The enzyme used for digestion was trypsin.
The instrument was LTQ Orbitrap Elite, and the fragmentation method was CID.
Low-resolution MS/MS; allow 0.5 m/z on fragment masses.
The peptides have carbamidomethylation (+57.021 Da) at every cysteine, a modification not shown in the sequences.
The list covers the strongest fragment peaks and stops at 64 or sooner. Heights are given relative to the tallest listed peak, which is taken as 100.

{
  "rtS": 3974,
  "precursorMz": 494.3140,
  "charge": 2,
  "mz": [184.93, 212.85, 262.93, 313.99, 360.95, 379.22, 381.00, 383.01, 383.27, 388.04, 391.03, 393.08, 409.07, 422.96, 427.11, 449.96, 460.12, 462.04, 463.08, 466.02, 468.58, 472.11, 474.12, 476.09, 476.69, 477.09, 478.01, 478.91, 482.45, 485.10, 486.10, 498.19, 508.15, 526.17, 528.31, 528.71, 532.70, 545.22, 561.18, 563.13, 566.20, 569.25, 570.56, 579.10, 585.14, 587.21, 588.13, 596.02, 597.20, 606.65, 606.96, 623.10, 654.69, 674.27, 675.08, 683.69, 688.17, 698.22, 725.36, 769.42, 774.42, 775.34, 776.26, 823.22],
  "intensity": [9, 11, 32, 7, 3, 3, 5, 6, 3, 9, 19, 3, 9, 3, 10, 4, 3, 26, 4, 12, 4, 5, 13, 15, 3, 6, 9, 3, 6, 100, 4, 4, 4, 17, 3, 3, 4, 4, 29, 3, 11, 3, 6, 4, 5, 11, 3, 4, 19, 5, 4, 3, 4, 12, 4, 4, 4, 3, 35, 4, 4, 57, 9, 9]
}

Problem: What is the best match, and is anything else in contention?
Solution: IVTLVAKPF (99%)

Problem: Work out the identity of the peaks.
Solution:
  262.93 y2
  391.03 y3
  462.04 y4
  561.18 y5
  674.27 y6
  775.34 y7
  388.04 y7++
  212.85 b2
  313.99 b3
  427.11 b4
  526.17 b5
  597.20 b6
  725.36 b7
  409.07 b4-H2O
  508.15 b5-H2O
  184.93 a2
  498.19 a5
  569.25 a6
  485.10 precursor-H2O++
  463.08 y4 isotope
  675.08 y6 isotope
  776.26 y7 isotope